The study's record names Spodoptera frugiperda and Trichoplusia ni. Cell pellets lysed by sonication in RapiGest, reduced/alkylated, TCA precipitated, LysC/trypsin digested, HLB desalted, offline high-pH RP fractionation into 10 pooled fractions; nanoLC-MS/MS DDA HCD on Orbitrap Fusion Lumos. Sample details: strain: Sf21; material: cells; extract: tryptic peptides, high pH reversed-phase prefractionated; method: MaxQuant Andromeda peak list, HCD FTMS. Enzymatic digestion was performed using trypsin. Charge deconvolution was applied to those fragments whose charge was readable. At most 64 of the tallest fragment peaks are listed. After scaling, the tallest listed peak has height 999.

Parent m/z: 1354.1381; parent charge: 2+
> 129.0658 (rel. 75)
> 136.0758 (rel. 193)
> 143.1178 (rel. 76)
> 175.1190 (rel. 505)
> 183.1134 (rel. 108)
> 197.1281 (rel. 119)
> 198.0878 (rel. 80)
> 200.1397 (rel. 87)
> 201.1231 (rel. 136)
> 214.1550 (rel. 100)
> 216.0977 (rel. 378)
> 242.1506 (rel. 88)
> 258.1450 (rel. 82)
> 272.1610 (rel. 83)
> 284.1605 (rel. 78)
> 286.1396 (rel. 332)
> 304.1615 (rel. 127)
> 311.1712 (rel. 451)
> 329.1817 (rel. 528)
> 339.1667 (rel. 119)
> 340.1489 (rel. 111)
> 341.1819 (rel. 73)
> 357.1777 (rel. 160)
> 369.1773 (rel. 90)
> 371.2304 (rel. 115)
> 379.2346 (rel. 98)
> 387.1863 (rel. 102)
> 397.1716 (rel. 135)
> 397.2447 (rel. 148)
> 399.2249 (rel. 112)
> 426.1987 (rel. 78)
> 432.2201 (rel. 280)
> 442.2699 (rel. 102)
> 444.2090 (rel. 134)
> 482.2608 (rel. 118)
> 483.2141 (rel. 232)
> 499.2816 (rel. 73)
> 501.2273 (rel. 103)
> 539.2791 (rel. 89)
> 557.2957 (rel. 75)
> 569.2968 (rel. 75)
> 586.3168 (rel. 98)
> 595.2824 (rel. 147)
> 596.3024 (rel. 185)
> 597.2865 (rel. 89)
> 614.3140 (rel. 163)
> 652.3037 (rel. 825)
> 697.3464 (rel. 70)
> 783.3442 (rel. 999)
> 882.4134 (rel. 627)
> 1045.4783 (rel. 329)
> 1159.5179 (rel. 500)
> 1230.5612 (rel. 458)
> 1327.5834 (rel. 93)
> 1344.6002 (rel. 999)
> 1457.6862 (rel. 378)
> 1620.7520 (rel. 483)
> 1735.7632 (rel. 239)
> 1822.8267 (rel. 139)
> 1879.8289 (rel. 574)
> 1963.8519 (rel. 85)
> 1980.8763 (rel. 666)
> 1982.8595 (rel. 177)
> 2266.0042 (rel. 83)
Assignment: LSQIDGITGSDYINANYVMGYQER, high, 99%
Modifications: none; Chemical formula: C117H179N31O41S; Calculated mass: 2706.2595 Da; Order taken from the database: L1-S2, G9-S10
Peak annotations:
> 129.0658 (rel. 75) = none
> 136.0758 (rel. 193) = imm Y
> 143.1178 (rel. 76) = none
> 175.1190 (rel. 505) = y1
> 183.1134 (rel. 108) = b2-H2O
> 197.1281 (rel. 119) = none
> 198.0878 (rel. 80) = internal SQ-H2O
> 200.1397 (rel. 87) = none
> 201.1231 (rel. 136) = b2
> 214.1550 (rel. 100) = internal QI-CO
> 216.0977 (rel. 378) = internal SQ
> 242.1506 (rel. 88) = internal QI
> 258.1450 (rel. 82) = none
> 272.1610 (rel. 83) = internal GIT
> 284.1605 (rel. 78) = none
> 286.1396 (rel. 332) = internal IDG
> 304.1615 (rel. 127) = y2
> 311.1712 (rel. 451) = b3-H2O
> 329.1817 (rel. 528) = b3
> 339.1667 (rel. 119) = none
> 340.1489 (rel. 111) = none
> 341.1819 (rel. 73) = none
> 357.1777 (rel. 160) = internal QID
> 369.1773 (rel. 90) = none
> 371.2304 (rel. 115) = none
> 379.2346 (rel. 98) = none
> 387.1863 (rel. 102) = internal DGIT
> 397.1716 (rel. 135) = none
> 397.2447 (rel. 148) = none
> 399.2249 (rel. 112) = internal IDGI
> 426.1987 (rel. 78) = none
> 432.2201 (rel. 280) = y3
> 442.2699 (rel. 102) = b4
> 444.2090 (rel. 134) = internal SQID
> 482.2608 (rel. 118) = none
> 483.2141 (rel. 232) = none
> 499.2816 (rel. 73) = none
> 501.2273 (rel. 103) = none
> 539.2791 (rel. 89) = b5-H2O
> 557.2957 (rel. 75) = b5
> 569.2968 (rel. 75) = none
> 586.3168 (rel. 98) = a6
> 595.2824 (rel. 147) = y4
> 596.3024 (rel. 185) = b6-H2O
> 597.2865 (rel. 89) = b6-NH3
> 614.3140 (rel. 163) = b6
> 652.3037 (rel. 825) = y5
> 697.3464 (rel. 70) = none
> 783.3442 (rel. 999) = y6
> 882.4134 (rel. 627) = y7
> 1045.4783 (rel. 329) = y8
> 1159.5179 (rel. 500) = y9
> 1230.5612 (rel. 458) = y10
> 1327.5834 (rel. 93) = y11-NH3
> 1344.6002 (rel. 999) = y11
> 1457.6862 (rel. 378) = y12
> 1620.7520 (rel. 483) = y13
> 1735.7632 (rel. 239) = y14
> 1822.8267 (rel. 139) = none
> 1879.8289 (rel. 574) = y16
> 1963.8519 (rel. 85) = y17-NH3
> 1980.8763 (rel. 666) = y17
> 1982.8595 (rel. 177) = none
> 2266.0042 (rel. 83) = y20